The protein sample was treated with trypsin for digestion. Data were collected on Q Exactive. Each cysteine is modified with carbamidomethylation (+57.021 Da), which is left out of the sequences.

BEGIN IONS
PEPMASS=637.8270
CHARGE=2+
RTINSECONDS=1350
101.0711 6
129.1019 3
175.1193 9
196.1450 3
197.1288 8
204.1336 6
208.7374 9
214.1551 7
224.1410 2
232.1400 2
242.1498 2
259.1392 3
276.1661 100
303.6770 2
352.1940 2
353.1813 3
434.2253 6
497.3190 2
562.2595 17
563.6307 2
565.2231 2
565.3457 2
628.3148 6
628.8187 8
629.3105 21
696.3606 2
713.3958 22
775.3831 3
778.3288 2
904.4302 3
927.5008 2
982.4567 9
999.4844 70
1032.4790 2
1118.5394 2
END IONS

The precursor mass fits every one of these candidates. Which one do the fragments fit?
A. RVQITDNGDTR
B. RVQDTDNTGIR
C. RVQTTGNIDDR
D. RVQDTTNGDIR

Which one? A, RVQITDNGDTR. The matched b and y ions number 8 for A, 2 for B, 2 for C and 2 for D.

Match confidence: almost certain, 99%
Assignments: 101.0711 is Q immonium; 175.1193 is y1; 214.1551 is int(QI-CO); 242.1498 is int(QI); 259.1392 is y2-NH3; 276.1661 is y2; 434.2253 is b8-NH3++; 497.3190 is b4; 562.2595 is y5; 628.8187 is parent-H2O++; 629.3105 is parent-NH3++; 696.3606 is b6-NH3; 713.3958 is b6; 778.3288 is y7; 982.4567 is b9-NH3; 999.4844 is b9; 1118.5394 is y10